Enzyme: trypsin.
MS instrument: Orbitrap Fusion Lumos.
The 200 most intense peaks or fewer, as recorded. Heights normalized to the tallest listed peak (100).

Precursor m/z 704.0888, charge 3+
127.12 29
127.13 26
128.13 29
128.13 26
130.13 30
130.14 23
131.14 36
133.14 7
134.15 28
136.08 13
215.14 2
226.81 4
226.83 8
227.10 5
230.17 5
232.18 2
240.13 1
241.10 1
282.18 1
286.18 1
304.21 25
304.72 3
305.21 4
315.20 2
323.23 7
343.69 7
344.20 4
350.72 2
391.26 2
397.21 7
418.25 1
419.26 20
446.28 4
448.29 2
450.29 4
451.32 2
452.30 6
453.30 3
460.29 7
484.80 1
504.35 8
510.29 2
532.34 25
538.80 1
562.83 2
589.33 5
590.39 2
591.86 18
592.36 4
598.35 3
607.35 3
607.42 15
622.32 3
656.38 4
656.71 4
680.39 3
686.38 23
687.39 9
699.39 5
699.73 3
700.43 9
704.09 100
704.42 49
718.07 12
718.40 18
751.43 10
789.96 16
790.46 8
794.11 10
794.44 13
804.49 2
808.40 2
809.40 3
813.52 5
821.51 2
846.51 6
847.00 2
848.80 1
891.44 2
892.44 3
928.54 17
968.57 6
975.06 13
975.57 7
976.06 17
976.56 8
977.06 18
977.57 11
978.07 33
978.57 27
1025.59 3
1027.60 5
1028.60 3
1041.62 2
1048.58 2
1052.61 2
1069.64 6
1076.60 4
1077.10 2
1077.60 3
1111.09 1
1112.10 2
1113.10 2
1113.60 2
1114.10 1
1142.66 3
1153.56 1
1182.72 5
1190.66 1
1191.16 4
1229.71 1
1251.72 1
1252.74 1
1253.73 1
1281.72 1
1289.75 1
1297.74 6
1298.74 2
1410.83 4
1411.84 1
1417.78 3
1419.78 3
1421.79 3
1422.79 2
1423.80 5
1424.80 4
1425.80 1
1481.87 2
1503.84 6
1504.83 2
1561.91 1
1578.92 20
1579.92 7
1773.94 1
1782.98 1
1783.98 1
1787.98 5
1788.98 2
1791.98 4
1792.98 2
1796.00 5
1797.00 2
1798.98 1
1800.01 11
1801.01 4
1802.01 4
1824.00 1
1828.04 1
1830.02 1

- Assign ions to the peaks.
  127.12 [tag reporter], 127.13 [tag reporter], 128.13 [tag reporter], 128.13 [tag reporter], 130.13 [tag reporter], 130.14 [tag reporter], 131.14 [tag reporter], 133.14 [tag reporter], 134.15 [tag reporter], 282.18 [internal LPA], 304.21 [y(2) 2+], 304.72 [y(2) 2+ 13C], 305.21 [tag ion], 391.26 [a(1)], 397.21 [internal PALD], 419.26 [b(1)], 484.80 [y(5) 2+], 504.35 [a(2)], 510.29 [internal PALDI], 532.34 [b(2)], 590.39 [y(2)-NH3], 591.86 [y(7) 2+], 592.36 [y(7) 2+ 13C], 607.42 [y(2)], 700.43 [b(4)], 704.09 [precursor 3+], 704.42 [precursor 3+ 13C], 789.96 [y(11) 2+], 790.46 [y(11) 2+ 13C], 804.49 [y(4)-NH3], 813.52 [b(5)], 821.51 [y(4)], 846.51 [y(12) 2+], 928.54 [b(6)], 1041.62 [b(7)], 1052.61 [y(6)-NH3], 1069.64 [y(6)], 1142.66 [b(8)], 1182.72 [y(7)], 1289.75 [b(9)], 1297.74 [y(8)], 1298.74 [y(8) 13C], 1410.83 [y(9)], 1411.84 [y(9) 13C], 1481.87 [y(10)], 1503.84 [b(11)], 1504.83 [b(11) 13C], 1578.92 [y(11)], 1579.92 [y(11) 13C]

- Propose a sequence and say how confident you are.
  (tmtpro)-NLPALDITFVDK(tmtpro)R, probability 0.99

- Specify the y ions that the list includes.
  y2, y4, y5, y6, y7, y8, y9, y10, y11 and y12.